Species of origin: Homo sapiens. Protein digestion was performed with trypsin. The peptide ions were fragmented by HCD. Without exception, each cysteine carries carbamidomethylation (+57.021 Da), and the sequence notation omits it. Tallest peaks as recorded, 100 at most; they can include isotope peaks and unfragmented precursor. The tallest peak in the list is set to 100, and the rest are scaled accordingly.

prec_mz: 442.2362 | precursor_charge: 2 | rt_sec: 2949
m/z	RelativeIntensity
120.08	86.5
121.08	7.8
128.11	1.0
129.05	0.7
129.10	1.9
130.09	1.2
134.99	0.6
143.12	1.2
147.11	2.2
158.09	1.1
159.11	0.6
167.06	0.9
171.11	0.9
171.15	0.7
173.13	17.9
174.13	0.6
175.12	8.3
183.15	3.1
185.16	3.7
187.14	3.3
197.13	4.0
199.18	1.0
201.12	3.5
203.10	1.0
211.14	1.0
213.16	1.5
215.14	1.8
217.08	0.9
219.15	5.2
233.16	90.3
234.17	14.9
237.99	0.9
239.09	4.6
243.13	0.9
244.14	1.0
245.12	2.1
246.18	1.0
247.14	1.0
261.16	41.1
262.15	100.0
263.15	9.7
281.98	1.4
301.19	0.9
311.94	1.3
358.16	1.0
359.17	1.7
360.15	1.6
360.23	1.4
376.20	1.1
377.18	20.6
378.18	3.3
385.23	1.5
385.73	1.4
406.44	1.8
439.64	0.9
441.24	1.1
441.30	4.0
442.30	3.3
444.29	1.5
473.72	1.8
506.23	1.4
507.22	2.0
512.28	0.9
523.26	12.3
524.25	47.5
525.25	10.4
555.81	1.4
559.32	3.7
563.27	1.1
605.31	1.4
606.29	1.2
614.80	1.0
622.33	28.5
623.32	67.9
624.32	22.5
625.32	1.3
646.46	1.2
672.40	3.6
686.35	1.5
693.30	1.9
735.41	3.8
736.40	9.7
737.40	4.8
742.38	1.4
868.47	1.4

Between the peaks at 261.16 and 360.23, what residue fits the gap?
Between the peaks lies a gap of 99.07, matching valine (V), for which the residue mass is 99.07.

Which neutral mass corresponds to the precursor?
882.458 Da, i.e. (m/z − 1.00728) × 2.

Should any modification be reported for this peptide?
Yes. The peptide carries the following: deamidation on N5.

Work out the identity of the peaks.
120.08	F immonium
121.08	F immonium 13C
158.09	y1-NH3
175.12	y1
185.16	internal LV-CO
213.16	internal LV
219.15	internal VF-CO
233.16	a2
234.17	a2 13C
244.14	y2-H2O
245.12	y2-NH3
247.14	internal VF
261.16	b2
262.15	y2
263.15	y2 13C
359.17	y3-H2O
360.15	y3-NH3
360.23	b3
377.18	y3
378.18	y3 13C
506.23	y4-H2O
507.22	y4-NH3
524.25	y4
525.25	y4 13C
605.31	y5-H2O
606.29	y5-NH3
622.33	b5
623.32	y5
624.32	y5 13C
625.32	y5 13C2
736.40	y6

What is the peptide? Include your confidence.
FLVFN[+0.9840]SR
Chance of being right: 99%

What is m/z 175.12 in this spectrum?
The peak at m/z 175.12 belongs to y1, i.e. the last residue (R), charge 1+.

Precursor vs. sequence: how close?
m/z (calc) = 442.2373; error = -2.4 ppm.

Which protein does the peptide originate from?
Glycerol kinase 3 (GK3, Q14409), residues 25 to 31.